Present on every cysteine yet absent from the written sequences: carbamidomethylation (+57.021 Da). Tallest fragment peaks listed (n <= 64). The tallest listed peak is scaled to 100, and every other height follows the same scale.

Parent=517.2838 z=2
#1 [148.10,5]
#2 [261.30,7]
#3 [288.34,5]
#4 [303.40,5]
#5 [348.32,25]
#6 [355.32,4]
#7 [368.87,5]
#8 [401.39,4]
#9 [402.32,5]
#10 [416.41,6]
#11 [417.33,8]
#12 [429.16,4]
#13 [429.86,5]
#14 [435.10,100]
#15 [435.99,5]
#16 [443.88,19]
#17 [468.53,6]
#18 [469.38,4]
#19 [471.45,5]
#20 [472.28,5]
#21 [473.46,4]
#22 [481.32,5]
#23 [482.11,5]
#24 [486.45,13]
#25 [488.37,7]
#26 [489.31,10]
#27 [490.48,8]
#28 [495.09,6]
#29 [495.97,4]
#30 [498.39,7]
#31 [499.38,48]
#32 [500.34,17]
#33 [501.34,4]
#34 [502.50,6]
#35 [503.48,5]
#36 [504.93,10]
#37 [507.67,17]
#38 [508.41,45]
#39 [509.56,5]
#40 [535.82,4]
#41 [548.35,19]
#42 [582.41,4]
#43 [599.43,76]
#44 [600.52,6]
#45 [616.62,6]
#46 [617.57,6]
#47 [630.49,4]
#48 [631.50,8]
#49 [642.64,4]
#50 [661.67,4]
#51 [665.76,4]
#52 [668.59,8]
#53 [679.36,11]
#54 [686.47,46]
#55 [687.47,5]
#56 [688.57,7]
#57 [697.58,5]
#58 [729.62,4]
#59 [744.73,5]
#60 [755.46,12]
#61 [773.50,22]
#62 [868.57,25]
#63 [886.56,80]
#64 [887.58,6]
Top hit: QLLMLSSLE (confidence 99%)
Elemental formula: C45H80N10O15S
Calculated monoisotopic mass: 1032.5525 Da
Intensity explained: 63%
Precursor neutral mass: 1032.553 Da
Order taken from the database: Q1-L3
Interpreted peaks: [(148.10, "y1"), (261.30, "y2"), (348.32, "y3"), (355.32, "b3"), (417.33, "y4-H2O"), (435.10, "y4"), (435.99, "y4 M+1"), (486.45, "b4"), (508.41, "precursor-H2O++"), (548.35, "y5"), (582.41, "b5-NH3"), (599.43, "b5"), (600.52, "b5 M+1"), (668.59, "b6-H2O"), (679.36, "y6"), (686.47, "b6"), (687.47, "b6 M+1"), (755.46, "b7-H2O"), (773.50, "b7"), (868.57, "b8-H2O"), (886.56, "b8")]

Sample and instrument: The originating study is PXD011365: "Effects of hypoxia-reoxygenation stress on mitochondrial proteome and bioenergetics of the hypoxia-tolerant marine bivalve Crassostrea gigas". The sample analysed here came from Magallana gigas. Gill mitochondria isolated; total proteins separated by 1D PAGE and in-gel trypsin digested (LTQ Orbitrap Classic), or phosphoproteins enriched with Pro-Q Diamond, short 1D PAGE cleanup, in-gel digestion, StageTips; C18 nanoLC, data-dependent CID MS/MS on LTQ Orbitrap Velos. Recorded for this sample: material: gill mitochondria; extract: phosphoprotein-enriched mitochondrial proteins. Enzyme: trypsin. Fragment masses are of low resolution, good to about 0.5 m/z.